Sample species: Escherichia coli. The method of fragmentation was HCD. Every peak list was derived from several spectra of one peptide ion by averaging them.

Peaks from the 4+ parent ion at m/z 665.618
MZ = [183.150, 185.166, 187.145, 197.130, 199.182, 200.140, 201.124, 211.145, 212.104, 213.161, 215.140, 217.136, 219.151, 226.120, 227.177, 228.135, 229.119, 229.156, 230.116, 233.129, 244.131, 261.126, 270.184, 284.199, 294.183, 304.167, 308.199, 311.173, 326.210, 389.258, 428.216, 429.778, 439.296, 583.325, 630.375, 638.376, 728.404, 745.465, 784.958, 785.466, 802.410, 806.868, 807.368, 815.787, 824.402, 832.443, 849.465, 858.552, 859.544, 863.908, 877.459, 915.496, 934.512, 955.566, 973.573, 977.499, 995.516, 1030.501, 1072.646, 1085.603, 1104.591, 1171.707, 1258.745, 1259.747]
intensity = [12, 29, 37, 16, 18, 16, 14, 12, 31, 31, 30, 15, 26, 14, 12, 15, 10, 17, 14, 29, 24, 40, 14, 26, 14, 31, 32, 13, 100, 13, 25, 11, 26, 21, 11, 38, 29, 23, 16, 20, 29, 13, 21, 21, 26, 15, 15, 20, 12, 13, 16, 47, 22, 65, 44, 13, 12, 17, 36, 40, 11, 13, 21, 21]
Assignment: LTGM(+15.99)AFRVPTPN(+0.98)VSVVDLTVRLEK
Estimated confidence: strong
PTMs: oxidation on M4 and deamidation on N12
Formula: C118H199N31O36S
Monoisotopic mass: 2658.4415 Da
Bond coverage: 8 of 23
From protein: Glyceraldehyde-3-phosphate dehydrogenase A (gapA, P0A9B2)
Location: 226-249
Protein's organism: Escherichia coli
Stretches of unproven order: G3-V13, T19-K24
Peak identities: 745.465: y6+, 858.552: y7+, 429.778: y7++, 973.573: y8+, 1072.646: y9+, 1171.707: y10+, 1258.745: y11+, 815.787: y22+++, 849.465: y23+++, 215.140: b2+, 955.566: y8-H2O+, 728.404: y13-NH3++, 197.130: b2-H2O+, 187.145: a2+, 859.544: y7+ isotope, 1259.747: y11+ isotope